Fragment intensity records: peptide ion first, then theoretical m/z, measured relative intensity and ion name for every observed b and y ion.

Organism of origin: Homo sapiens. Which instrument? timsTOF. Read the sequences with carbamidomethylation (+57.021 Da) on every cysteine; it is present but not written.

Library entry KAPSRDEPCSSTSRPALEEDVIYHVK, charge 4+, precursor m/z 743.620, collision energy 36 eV
- 200.139 = 598 "b2"
- 383.240 = 799 "y3"
- 521.243 = 769 "b9^2+"
- 546.303 = 249 "y4"
- 659.388 = 379 "y5"
- 758.456 = 331 "y6"
- 784.395 = 633 "b7"
- 784.925 = 142 "y13^2+"
- 864.410 = 432 "b16^2+"
- 873.483 = 148 "y7"
- 922.481 = 154 "y16^2+"
- 965.997 = 456 "y17^2+"
- 985.473 = 438 "b18^2+"
- 1094.539 = 503 "y19^2+"
- 1107.508 = 1000 "b20^2+"
- 1412.742 = 77 "y12"

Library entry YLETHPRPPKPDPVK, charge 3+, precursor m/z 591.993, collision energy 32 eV
- 343.234 = 787 "y3"
- 406.197 = 320 "b3"
- 458.261 = 376 "y4"
- 507.245 = 447 "b4"
- 555.314 = 345 "y5"
- 565.838 = 888 "y10^2+"
- 634.367 = 843 "y11^2+"
- 644.304 = 132 "b5"
- 684.891 = 655 "y12^2+"
- 716.373 = 1000 "b12^2+"
- 749.412 = 736 "y13^2+"
- 805.954 = 376 "y14^2+"
- 814.433 = 279 "b14^2+"
- 877.514 = 244 "y8"
- 897.458 = 203 "b7"
- 1130.668 = 218 "y10"

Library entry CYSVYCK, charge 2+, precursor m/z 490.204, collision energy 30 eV
- 307.143 = 791 "y2"
- 324.101 = 150 "b2"
- 411.133 = 85 "b3"
- 470.207 = 856 "y3"
- 510.202 = 928 "b4"
- 569.275 = 274 "y4"
- 656.307 = 516 "y5"
- 673.265 = 444 "b5"
- 819.371 = 1000 "y6"

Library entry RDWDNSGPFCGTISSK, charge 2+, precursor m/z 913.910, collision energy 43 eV
- 321.177 = 333 "y3"
- 434.261 = 636 "y4"
- 458.215 = 515 "b3"
- 573.242 = 596 "b4"
- 592.330 = 455 "y6"
- 687.284 = 1000 "b5"
- 752.361 = 495 "y7"
- 774.317 = 495 "b6"
- 831.338 = 344 "b7"
- 1075.459 = 869 "b9"
- 1254.578 = 616 "y12"
- 1506.643 = 465 "b13"

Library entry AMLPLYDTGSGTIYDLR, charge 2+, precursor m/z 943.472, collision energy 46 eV
- 288.203 = 757 "y2"
- 316.169 = 1000 "b3"
- 413.222 = 585 "b4"
- 905.444 = 81 "b8"
- 924.479 = 567 "y8"
- 981.500 = 225 "y9"
- 1082.548 = 748 "y10"
- 1197.575 = 487 "y11"
- 1360.638 = 369 "y12"

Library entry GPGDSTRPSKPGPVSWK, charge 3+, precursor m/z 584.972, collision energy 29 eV
- 327.130 = 213 "b4"
- 333.192 = 183 "y2"
- 337.187 = 469 "y6^2+"
- 385.713 = 464 "y7^2+"
- 414.162 = 146 "b5"
- 420.224 = 240 "y3"
- 428.201 = 270 "b9^2+"
- 492.249 = 334 "b10^2+"
- 519.293 = 119 "y4"
- 540.775 = 251 "b11^2+"
- 541.803 = 240 "y10^2+"
- 569.286 = 251 "b12^2+"
- 616.345 = 264 "y5"
- 670.378 = 278 "y12^2+"
- 671.311 = 100 "b7"
- 673.367 = 361 "y6"
- 710.863 = 199 "b15^2+"
- 713.894 = 264 "y13^2+"
- 768.363 = 307 "b8"
- 770.420 = 313 "y7"
- 771.407 = 197 "y14^2+"
- 799.918 = 1000 "y15^2+"
- 803.902 = 337 "b16^2+"
- 855.396 = 97 "b9"
- 898.515 = 59 "y8"
- 983.490 = 154 "b10"
- 985.547 = 113 "y9"
- 1082.599 = 283 "y10"
- 1137.565 = 205 "b12"

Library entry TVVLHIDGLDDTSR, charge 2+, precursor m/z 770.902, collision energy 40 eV
- 363.199 = 150 "y3"
- 413.276 = 343 "b4"
- 478.226 = 414 "y4"
- 550.335 = 393 "b5"
- 663.419 = 157 "b6"
- 706.337 = 450 "y6"
- 763.358 = 421 "y7"
- 778.446 = 250 "b7"
- 835.467 = 357 "b8"
- 878.385 = 521 "y8"
- 991.469 = 1000 "y9"
- 1128.528 = 393 "y10"
- 1241.612 = 357 "y11"
- 1340.680 = 343 "y12"

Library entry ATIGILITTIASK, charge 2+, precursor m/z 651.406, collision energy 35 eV
- 286.176 = 635 "b3"
- 343.198 = 577 "b4"
- 418.266 = 336 "y4"
- 456.282 = 715 "b5"
- 519.314 = 241 "y5"
- 569.366 = 423 "b6"
- 620.361 = 701 "y6"
- 733.445 = 1000 "y7"
- 783.497 = 358 "b8"
- 846.529 = 438 "y8"
- 959.614 = 307 "y9"
- 1016.635 = 767 "y10"
- 1129.719 = 533 "y11"

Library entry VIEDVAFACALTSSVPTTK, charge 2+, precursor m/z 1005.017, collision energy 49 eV
- 213.160 = 764 "b2"
- 342.202 = 630 "b3"
- 349.208 = 220 "y3"
- 446.261 = 1000 "y4"
- 457.229 = 795 "b4"
- 545.329 = 614 "y5"
- 556.298 = 79 "b5"
- 627.335 = 441 "b6"
- 632.361 = 283 "y6"
- 719.393 = 276 "y7"
- 774.403 = 150 "b7"
- 820.441 = 228 "y8"
- 845.440 = 268 "b8"
- 1004.562 = 315 "y10"
- 1005.471 = 488 "b9"
- 1076.508 = 252 "b10"
- 1164.593 = 362 "y11"
- 1189.592 = 693 "b11"
- 1235.630 = 142 "y12"
- 1290.640 = 378 "b12"
- 1382.698 = 323 "y13"
- 1453.736 = 614 "y14"

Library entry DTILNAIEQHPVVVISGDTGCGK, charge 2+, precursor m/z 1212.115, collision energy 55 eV
- 330.166 = 916 "b3"
- 364.165 = 1000 "y3"
- 443.250 = 389 "b4"
- 522.234 = 610 "y5"
- 557.293 = 958 "b5"
- 628.330 = 295 "b6"
- 1135.574 = 505 "b10"
- 1288.657 = 337 "y13"
- 1425.715 = 305 "y14"

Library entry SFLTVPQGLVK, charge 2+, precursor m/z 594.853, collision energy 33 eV
- 235.108 = 119 "b2"
- 348.192 = 267 "b3"
- 416.287 = 189 "y4"
- 449.239 = 439 "b4"
- 544.345 = 224 "y5"
- 548.308 = 218 "b5"
- 641.398 = 1000 "y6"
- 645.361 = 212 "b6"
- 740.466 = 538 "y7"
- 841.514 = 543 "y8"
- 954.598 = 279 "y9"

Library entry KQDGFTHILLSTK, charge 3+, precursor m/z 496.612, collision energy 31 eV
- 257.161 = 373 "b2"
- 335.193 = 575 "y3"
- 406.255 = 595 "y7^2+"
- 448.277 = 1000 "y4"
- 464.238 = 621 "b8^2+"
- 561.361 = 732 "y5"
- 576.278 = 353 "b5"
- 674.445 = 340 "y6"
- 677.325 = 954 "b6"
- 680.367 = 712 "y12^2+"
- 811.504 = 392 "y7"
- 814.384 = 248 "b7"
- 927.468 = 431 "b8"

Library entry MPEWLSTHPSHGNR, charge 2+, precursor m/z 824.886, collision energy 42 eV
- 358.143 = 935 "b3"
- 544.222 = 377 "b4"
- 667.327 = 771 "y6"
- 804.386 = 1000 "y7"
- 1105.550 = 935 "y10"

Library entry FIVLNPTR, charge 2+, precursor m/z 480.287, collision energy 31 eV
- 261.160 = 162 "b2"
- 360.228 = 212 "b3"
- 373.219 = 365 "y3"
- 487.262 = 405 "y4"
- 600.346 = 716 "y5"
- 684.408 = 34 "b6"
- 699.415 = 1000 "y6"
- 812.499 = 327 "y7"